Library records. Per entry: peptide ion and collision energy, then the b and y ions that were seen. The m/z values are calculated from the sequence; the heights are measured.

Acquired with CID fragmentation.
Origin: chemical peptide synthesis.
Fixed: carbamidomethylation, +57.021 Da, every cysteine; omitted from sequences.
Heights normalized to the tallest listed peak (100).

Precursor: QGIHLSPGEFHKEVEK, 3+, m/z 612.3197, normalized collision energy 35
186.087 1 b2
188.116 1 y3^2
252.637 1 y4^2
275.161 1 b5^2
276.155 11 y2
299.171 6 b3
318.677 1 b6^2
367.203 1 b7^2
375.224 14 y3
385.214 18 y6^2
436.230 2 b4
458.748 66 y7^2
460.235 1 b9^2
504.266 20 y4
523.269 6 y8^2
549.314 7 b5
551.780 12 y9^2
602.299 25 b11^2
632.361 25 y5
636.346 3 b6
643.822 100 y11^2
666.346 3 b12^2
700.364 68 y12^2
730.868 6 b13^2
733.399 3 b7
768.894 71 y13^2
769.420 71 y6
780.402 5 b14^2
790.421 1 b8
825.436 22 y14^2
916.489 5 y7
919.463 5 b9
1045.531 1 y8
1066.532 2 b10
1102.553 1 y9
1199.605 2 y10
1203.591 1 b11
1286.638 1 y11
1460.728 1 b13

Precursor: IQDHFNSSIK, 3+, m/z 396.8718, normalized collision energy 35
147.113 5 y1
174.118 1 y3^2
242.150 15 b2
247.622 4 b4^2
260.197 1 y2
274.656 1 y5^2
321.156 2 b5^2
347.229 4 y3
348.190 13 y6^2
357.177 2 b3
378.177 21 b6^2
416.719 10 y7^2
421.693 2 b7^2
434.261 8 y4
465.209 23 b8^2
474.233 100 y8^2
494.236 25 b4
538.262 67 y9^2
548.304 15 y5
641.304 1 b5
695.372 9 y6
755.347 1 b6
832.431 1 y7
842.379 1 b7
929.411 3 b8
947.458 1 y8

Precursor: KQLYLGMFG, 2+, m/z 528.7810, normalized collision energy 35
223.108 44 y2
257.161 2 b2
267.158 1 b4^2
352.211 2 b6^2
354.148 4 y3
370.245 13 b3
411.170 14 y4
417.731 10 b7^2
491.265 53 b8^2
524.254 1 y5
533.308 2 b4
646.392 34 b5
687.317 16 y6
703.414 6 b6
800.401 4 y7
834.454 100 b7
928.460 1 y8
981.523 1 b8

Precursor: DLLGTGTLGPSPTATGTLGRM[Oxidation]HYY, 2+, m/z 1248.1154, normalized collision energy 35
399.224 1 b4
482.203 12 y3
500.271 3 b5
557.293 2 b6
629.239 4 y4
658.341 7 b7
742.354 4 y13^2
771.425 8 b8
785.340 6 y5
828.446 8 b9
834.396 10 y15^2
842.361 28 y6
862.907 10 y16^2
919.449 15 y17^2
925.499 2 b10
955.445 15 y7
969.973 6 y18^2
998.483 26 y19^2
1012.531 8 b11
1049.007 7 y20^2
1056.493 10 y8
1076.047 56 b22^2
1077.518 36 y21^2
1109.584 2 b12
1113.515 28 y9
1134.060 16 y22^2
1157.578 100 b23^2
1210.631 4 b13
1214.562 23 y10
1281.668 3 b14
1285.599 15 y11
1382.716 4 b15
1386.647 4 y12
1439.738 1 b16
1483.700 42 y13
1540.785 1 b17
1570.732 5 y14
1653.869 3 b18
1667.785 44 y15
1710.891 1 b19
1724.806 75 y16
1837.890 10 y17
1866.992 8 b20
1938.938 2 y18
1995.959 5 y19

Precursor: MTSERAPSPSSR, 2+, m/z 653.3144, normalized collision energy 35
233.095 3 b2
262.151 2 y2
315.664 2 y6^2
320.127 1 b3
349.183 1 y3
351.182 1 y7^2
387.184 3 b7^2
429.233 75 y8^2
430.700 3 b8^2
446.236 17 y4
449.170 2 b4
479.227 1 b9^2
493.754 8 y9^2
522.743 5 b10^2
533.268 9 y5
537.270 8 y10^2
566.259 5 b11^2
587.794 10 y11^2
605.271 35 b5
630.321 100 y6
676.308 16 b6
701.358 58 y7
773.361 4 b7
857.459 1 y8
860.393 23 b8
957.446 1 b9
986.501 1 y9
1044.478 7 b10
1073.533 2 y10
1131.510 19 b11
1174.581 1 y11

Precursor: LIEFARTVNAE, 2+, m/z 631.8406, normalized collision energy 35
219.098 15 y2
227.175 21 b2
333.140 29 y3
345.182 1 y6^2
356.218 15 b3
380.701 1 y7^2
416.240 1 b7^2
432.209 6 y4
454.235 1 y8^2
503.286 10 b4
518.757 16 y9^2
522.795 22 b9^2
533.257 13 y5
558.314 86 b10^2
574.324 12 b5
575.299 8 y10^2
689.358 31 y6
730.425 24 b6
760.395 35 y7
831.472 16 b7
907.463 50 y8
930.541 100 b8
1036.506 93 y9
1044.584 48 b9
1115.621 18 b10
1149.590 1 y10

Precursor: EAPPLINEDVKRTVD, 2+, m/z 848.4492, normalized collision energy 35
298.140 1 b3
334.161 1 y3
395.193 1 b4
481.251 1 y8^2
490.262 4 y4
508.277 1 b5
538.273 1 y9^2
594.815 1 y10^2
618.357 1 y5
621.361 2 b6
651.357 1 y11^2
681.872 16 b12^2
699.883 1 y12^2
717.425 4 y6
732.396 1 b13^2
735.404 1 b7
748.409 100 y13^2
781.930 7 b14^2
783.928 8 y14^2
832.452 2 y7
864.446 1 b8
961.495 1 y8
979.473 1 b9
1075.538 7 y9
1078.542 1 b10
1188.622 3 y10
1206.636 1 b11
1301.706 1 y11
1362.738 1 b12
1398.759 2 y12
1495.812 1 y13

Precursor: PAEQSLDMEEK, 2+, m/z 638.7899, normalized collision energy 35
276.155 25 y2
298.140 32 b3
326.136 1 y5^2
405.198 9 y3
426.194 35 y7^2
426.198 35 b4
490.224 1 y8^2
513.230 12 b5
536.238 79 y4
554.745 2 y9^2
590.264 2 y10^2
626.314 9 b6
651.265 47 y5
741.341 54 b7
764.349 39 y6
851.382 100 y7
872.382 8 b8
979.440 44 y8
1001.424 30 b9
1108.483 83 y9
1130.467 16 b10
1179.520 34 y10

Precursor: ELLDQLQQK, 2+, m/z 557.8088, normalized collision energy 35
243.134 16 b2
275.171 34 y2
322.690 1 y5^2
356.218 9 b3
380.203 5 y6^2
403.230 49 y3
436.745 47 y7^2
471.245 7 b4
493.287 3 y8^2
516.314 52 y4
599.304 6 b5
644.373 40 y5
712.388 12 b6
759.400 100 y6
840.446 10 b7
872.484 43 y7
968.505 10 b8
985.568 1 y8

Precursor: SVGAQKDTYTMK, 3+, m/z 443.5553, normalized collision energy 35
147.113 2 y1
187.108 100 b2
190.104 1 y3^2
244.129 4 b3
271.636 2 y4^2
278.153 1 y2
286.164 4 b6^2
315.166 5 b4
322.160 3 y5^2
343.677 4 b7^2
379.201 8 y3
394.201 5 b8^2
443.721 1 y7^2
475.733 2 b9^2
507.750 12 y8^2
526.256 2 b10^2
542.264 9 y4
543.268 22 y9^2
591.777 2 b11^2
621.313 10 y11^2
643.312 5 y5
686.347 1 b7
758.339 7 y6
787.394 1 b8
886.434 1 y7
950.458 1 b9
1014.492 1 y8
1051.505 1 b10

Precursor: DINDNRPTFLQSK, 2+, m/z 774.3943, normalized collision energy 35
229.118 1 b2
234.145 5 y2
343.161 1 b3
362.203 4 y3
362.205 4 y6^2
364.670 1 b6^2
413.196 1 b7^2
458.188 2 b4
475.287 15 y4
537.254 8 b9^2
545.804 45 y9^2
572.231 2 b5
593.796 3 b10^2
603.317 3 y10^2
622.356 100 y5
657.826 9 b11^2
660.339 23 y11^2
701.341 9 b12^2
716.881 69 y12^2
723.404 6 y6
728.332 26 b6
820.456 32 y7
825.385 3 b7
926.433 31 b8
976.557 4 y8
1073.501 18 b9
1090.600 9 y9
1186.585 26 b10
1205.627 4 y10
1314.644 33 b11
1319.670 5 y11
1401.676 14 b12

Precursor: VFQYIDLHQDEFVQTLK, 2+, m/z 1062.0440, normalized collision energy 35
361.245 16 y3
375.203 14 b3
489.303 20 y4
490.258 6 y8^2
538.266 14 b4
554.288 4 y9^2
588.372 13 y5
622.817 3 y10^2
630.306 2 b10^2
651.350 14 b5
679.359 6 y11^2
735.440 22 y6
766.377 22 b6
793.415 12 y13^2
817.896 7 b13^2
864.483 30 y7
874.946 20 y14^2
879.461 27 b7
881.925 4 b14^2
932.449 22 b15^2
938.976 10 y15^2
979.509 37 y8
1012.510 16 y16^2
1016.520 65 b8
1107.568 33 y9
1144.579 22 b9
1244.627 100 y10
1259.605 26 b10
1357.711 77 y11
1388.648 37 b11
1472.738 65 y12
1535.717 38 b12
1585.822 20 y13
1634.785 76 b13
1748.885 11 y14
1762.844 29 b14
1863.891 8 b15
1976.975 5 b16

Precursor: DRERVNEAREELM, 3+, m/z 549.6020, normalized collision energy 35
201.093 1 b3^2
263.142 23 y2
272.135 13 b2
328.677 11 b5^2
339.168 4 y5^2
374.687 4 y6^2
385.699 26 b6^2
401.178 22 b3
439.208 3 y7^2
450.220 98 b7^2
485.739 54 b8^2
496.229 9 y8^2
521.228 27 y4
557.279 9 b4
563.789 14 b9^2
623.814 42 y10^2
628.311 14 b10^2
656.347 6 b5
677.329 19 y5
688.335 100 y11^2
692.832 32 b11^2
748.366 92 y6
749.374 65 b12^2
766.386 5 y12^2
770.390 2 b6
877.408 17 y7
899.433 2 b7
970.470 4 b8
991.451 12 y8
1090.520 13 y9
1246.621 1 y10

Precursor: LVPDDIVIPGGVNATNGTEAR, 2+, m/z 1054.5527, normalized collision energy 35
310.213 1 b3
375.199 1 y3
425.239 2 b4
476.246 1 y4
516.757 1 y10^2
540.266 5 b5
545.268 1 y11^2
622.305 1 y13^2
647.311 1 y6
653.350 16 b6
678.847 1 y14^2
728.381 2 y15^2
748.358 2 y7
752.419 9 b7
819.396 1 y8
842.437 1 y17^2
865.503 25 b8
899.950 1 y18^2
933.438 4 y9
948.477 41 y19^2
962.556 2 b9
998.011 1 y20^2
1019.577 1 b10
1032.507 10 y10
1076.599 1 b11
1089.528 1 y11
1146.550 2 y12
1175.667 2 b12
1243.603 100 y13
1289.710 2 b13
1356.687 16 y14
1360.747 1 b14
1455.755 6 y15
1461.795 1 b15
1568.839 1 y16
1575.838 1 b16
1632.859 1 b17
1683.866 1 y17
1733.907 2 b18
1798.893 1 y18
1862.949 1 b19
1895.946 1 y19
1933.987 1 b20